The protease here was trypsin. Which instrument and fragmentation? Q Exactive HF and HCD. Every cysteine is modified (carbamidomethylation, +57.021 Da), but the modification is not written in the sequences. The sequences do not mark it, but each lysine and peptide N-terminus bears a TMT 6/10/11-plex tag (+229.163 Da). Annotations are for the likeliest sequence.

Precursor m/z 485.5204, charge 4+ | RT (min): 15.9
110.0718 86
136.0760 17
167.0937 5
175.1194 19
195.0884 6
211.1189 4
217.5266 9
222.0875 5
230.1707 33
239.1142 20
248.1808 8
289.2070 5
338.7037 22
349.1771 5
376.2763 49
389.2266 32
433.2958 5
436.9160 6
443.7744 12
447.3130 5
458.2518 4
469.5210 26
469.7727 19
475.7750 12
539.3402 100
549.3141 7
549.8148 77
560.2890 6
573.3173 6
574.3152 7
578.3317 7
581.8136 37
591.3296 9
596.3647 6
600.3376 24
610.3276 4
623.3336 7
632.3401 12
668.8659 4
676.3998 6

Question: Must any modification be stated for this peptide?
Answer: Yes, namely oxidation on M2.

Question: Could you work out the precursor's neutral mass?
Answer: Neutral mass = 4 × (m/z − 1.00728) = 1938.052 Da.

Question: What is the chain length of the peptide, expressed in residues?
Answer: 10 amino acid residues.

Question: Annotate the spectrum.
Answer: 376.2763 y1 +K | 539.3402 y2 +Y | 676.3998 y3 +H | 338.7037 y3^2 | 389.2266 y4^2 +T | 475.7750 b4^2 | 581.8136 b6^2 +PD | 632.3401 b7^2 +T | 623.3336 b7-18^2 | 289.2070 a1 | 469.5210 precursor-64^4 | 211.1189 TH-28 internal | 239.1142 TH internal | 110.0718 H immonium | 136.0760 Y immonium | 230.1707 tag ion | 469.7727 precursor-64^4 iso1

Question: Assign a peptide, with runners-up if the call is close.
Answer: SM[Oxidation]EKPDTHYK
Chance of being right: 0.99

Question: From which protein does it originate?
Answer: Ac2-233 (Igtp, Q7TPJ1), residues 1374 to 1383 (other genes whose proteins hold it: 1).

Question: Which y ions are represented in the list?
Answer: y1, y2, y3 and y4.